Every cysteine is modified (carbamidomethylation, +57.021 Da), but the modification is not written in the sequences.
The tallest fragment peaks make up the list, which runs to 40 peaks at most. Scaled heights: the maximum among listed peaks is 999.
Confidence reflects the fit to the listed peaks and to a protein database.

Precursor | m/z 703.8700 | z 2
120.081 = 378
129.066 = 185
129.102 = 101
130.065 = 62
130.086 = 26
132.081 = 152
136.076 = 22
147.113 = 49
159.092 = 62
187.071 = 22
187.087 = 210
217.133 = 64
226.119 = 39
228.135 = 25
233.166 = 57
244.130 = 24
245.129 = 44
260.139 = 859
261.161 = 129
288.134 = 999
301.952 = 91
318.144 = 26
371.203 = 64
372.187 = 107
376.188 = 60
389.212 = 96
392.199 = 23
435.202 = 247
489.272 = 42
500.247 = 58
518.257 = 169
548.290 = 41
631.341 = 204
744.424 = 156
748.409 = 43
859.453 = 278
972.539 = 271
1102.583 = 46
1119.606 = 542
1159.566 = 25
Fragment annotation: y1 147.113, y3 389.212, y4 518.257, y5 631.341, y6 744.424, y7 859.453, y8 972.539, y9 1119.606, b2 288.134, b3 435.202, b4 548.290, y1-H2O 129.102, y1-NH3 130.086, y2-NH3 244.130, y3-H2O 371.203, y3-NH3 372.187, y4-H2O 500.247, y9-NH3 1102.583, a2 260.139, internal FL-CO 233.166, internal FL 261.161, internal FLD 376.188, internal FLDI 489.272, Imm-F 120.081, Imm-W 159.092
Ranking:
- TWFLDILEQNK (confidence 99%)
Modifications: none | Elemental formula: C66H99N15O19 | Monoisotopic mass: 1405.7242 Da | Mass error: +0.9 ppm | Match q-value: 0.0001 | Measured neutral mass: 1405.725 Da | Order not fixed by the main ion series: T1-W2, Q9-N10

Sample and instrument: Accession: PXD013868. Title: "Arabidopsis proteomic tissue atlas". Sample species: Arabidopsis thaliana. The sample: strain: Columbia-0; genotype: wild type. Protease used: trypsin. These are HCD spectra acquired on Q Exactive HF.